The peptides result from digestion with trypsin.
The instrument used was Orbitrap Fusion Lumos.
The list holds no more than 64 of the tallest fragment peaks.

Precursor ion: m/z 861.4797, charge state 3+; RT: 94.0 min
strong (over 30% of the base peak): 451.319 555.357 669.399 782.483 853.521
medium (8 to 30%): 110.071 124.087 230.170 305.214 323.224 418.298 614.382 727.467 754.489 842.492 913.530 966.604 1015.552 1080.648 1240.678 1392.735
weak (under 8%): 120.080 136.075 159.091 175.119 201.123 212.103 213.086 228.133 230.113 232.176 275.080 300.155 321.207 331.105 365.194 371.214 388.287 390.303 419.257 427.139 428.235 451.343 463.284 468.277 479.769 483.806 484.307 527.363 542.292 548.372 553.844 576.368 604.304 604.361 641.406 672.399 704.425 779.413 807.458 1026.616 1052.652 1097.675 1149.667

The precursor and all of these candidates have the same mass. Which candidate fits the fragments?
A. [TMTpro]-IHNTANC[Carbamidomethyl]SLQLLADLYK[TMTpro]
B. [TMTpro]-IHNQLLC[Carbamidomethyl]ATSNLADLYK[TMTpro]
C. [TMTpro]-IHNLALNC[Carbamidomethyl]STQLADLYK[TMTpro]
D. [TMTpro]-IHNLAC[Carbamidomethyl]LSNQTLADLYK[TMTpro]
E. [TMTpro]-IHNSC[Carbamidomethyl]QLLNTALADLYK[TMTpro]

C, sequence [TMTpro]-IHNLALNC[Carbamidomethyl]STQLADLYK[TMTpro]. Counting the matched b and y ions gives 9 for A, 9 for B, 15 for C, 11 for D and 9 for E.

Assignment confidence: 99%
Fragment matches:
| m/z | ion |
|---|---|
| 669.399 | b3+ |
| 853.521 | b5+ |
| 782.483 | b4+ |
| 451.319 | y1+ |
| 555.357 | b2+ |
| 754.489 | a4+ |
| 418.298 | b1+ |
| 614.382 | y2+ |
| 1080.648 | b7+ |
| 305.214 | tag ion |
| 727.467 | y3+ |
| 842.492 | y4+ |
| 966.604 | b6+ |
| 110.071 | Imm-H |
| 913.530 | y5+ |
| 1240.678 | b8+ |
| 390.303 | a1+ |
| 136.075 | Imm-Y |
| 228.133 | internal NL |
| 275.080 | internal NC[Carbamidomethyl] |
| 1052.652 | a7+ |
| 300.155 | internal LAD |
| 230.113 | internal TQ |
| 527.363 | a2+ |
| 1026.616 | y6+ |
| 484.307 | b6++ iso1 |
| 483.806 | b6++ |
| 212.103 | internal TQ-H2O |
| 641.406 | a3+ |
| 365.194 | internal HNL |